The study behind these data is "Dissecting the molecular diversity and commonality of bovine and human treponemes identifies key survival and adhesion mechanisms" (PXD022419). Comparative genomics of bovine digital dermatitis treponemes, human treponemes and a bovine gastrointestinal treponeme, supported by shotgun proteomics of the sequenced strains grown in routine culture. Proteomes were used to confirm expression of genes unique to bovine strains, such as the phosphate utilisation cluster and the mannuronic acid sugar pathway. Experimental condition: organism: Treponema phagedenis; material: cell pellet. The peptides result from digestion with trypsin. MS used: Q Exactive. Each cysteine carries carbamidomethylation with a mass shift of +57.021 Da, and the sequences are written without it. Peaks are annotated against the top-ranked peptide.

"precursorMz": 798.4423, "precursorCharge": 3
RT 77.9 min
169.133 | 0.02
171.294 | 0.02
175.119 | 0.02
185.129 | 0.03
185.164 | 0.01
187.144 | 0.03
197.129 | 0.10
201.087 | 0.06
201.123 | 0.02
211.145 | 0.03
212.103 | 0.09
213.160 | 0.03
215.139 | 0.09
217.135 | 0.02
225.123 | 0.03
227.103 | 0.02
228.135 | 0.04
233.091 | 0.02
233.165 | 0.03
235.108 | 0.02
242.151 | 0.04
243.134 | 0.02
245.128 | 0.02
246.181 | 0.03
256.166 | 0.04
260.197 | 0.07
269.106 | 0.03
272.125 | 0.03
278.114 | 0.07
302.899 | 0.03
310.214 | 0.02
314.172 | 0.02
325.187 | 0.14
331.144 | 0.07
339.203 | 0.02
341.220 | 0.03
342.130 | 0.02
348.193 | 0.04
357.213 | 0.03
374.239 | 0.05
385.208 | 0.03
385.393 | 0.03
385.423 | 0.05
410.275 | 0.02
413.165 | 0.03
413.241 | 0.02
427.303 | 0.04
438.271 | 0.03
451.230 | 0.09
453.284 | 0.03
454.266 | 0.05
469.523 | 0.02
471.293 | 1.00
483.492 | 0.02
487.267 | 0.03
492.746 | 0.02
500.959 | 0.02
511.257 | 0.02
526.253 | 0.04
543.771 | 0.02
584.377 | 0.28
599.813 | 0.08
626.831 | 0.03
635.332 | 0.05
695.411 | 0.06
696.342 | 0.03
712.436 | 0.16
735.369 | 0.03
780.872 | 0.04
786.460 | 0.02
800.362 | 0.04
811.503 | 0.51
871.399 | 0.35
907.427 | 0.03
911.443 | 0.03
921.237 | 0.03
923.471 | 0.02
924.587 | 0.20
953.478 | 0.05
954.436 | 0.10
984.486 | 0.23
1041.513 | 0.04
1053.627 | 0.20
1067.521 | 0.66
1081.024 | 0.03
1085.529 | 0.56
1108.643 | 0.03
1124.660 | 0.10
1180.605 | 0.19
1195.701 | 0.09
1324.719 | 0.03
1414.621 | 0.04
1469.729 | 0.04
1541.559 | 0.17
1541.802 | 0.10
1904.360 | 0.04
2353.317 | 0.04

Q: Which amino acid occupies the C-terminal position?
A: Lysine, K.

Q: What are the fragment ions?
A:
m/z 260.20: y2 +LK
m/z 374.24: y3 +N
m/z 471.29: y4 +P
m/z 584.38: y5 +L
m/z 712.44: y6 +Q
m/z 811.50: y7 +V
m/z 924.59: y8 +I
m/z 1053.63: y9 +E
m/z 1124.66: y10 +A
m/z 1195.70: y11 +A
m/z 331.14: b3 +IGC
m/z 800.36: b7
m/z 871.40: b8 +A
m/z 984.49: b9 +I
m/z 492.75: b9^2
m/z 1085.53: b10 +T
m/z 599.81: b11^2 +L
m/z 635.33: b12^2 +A
m/z 1469.73: b14 +AE
m/z 735.37: b14^2
m/z 357.21: y3-17
m/z 453.28: y4-18
m/z 454.27: y4-17
m/z 695.41: y6-17
m/z 1067.52: b10-18
m/z 1180.61: b11-18
m/z 185.13: int(AI)
m/z 185.16: int(IV-28)
m/z 187.14: int(IT-28)
m/z 197.13: int(IT-18)
m/z 201.09: int(AE)
m/z 211.15: int(LP)
m/z 212.10: int(PN)
m/z 213.16: int(IV)
m/z 215.14: int(IT)
m/z 225.12: int(EI-18)
m/z 227.10: int(PE)
m/z 228.14: int(VQ)
m/z 242.15: int(QL)
m/z 243.13: int(EI)
m/z 256.17: int(LAA)
m/z 272.13: int(AAE)
m/z 314.17: int(AEI)
m/z 325.19: int(LPN)
m/z 339.20: int(QLP)
m/z 341.22: int(IVQ)
m/z 342.13: int(PED)
m/z 385.21: int(LAAE)
m/z 413.17: int(PEDA)
m/z 413.24: int(AEIV)
m/z 438.27: int(VQLP)
m/z 526.25: int(PEDAI)

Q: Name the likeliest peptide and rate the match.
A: IGCKPEDAITLAAEIVQLPNLK [99%]

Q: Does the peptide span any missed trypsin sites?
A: No missed sites.

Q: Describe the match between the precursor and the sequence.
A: The expected m/z is 798.4418, making the error +0.6 ppm.

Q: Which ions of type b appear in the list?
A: b3, b7, b8, b9, b10, b11, b12 and b14.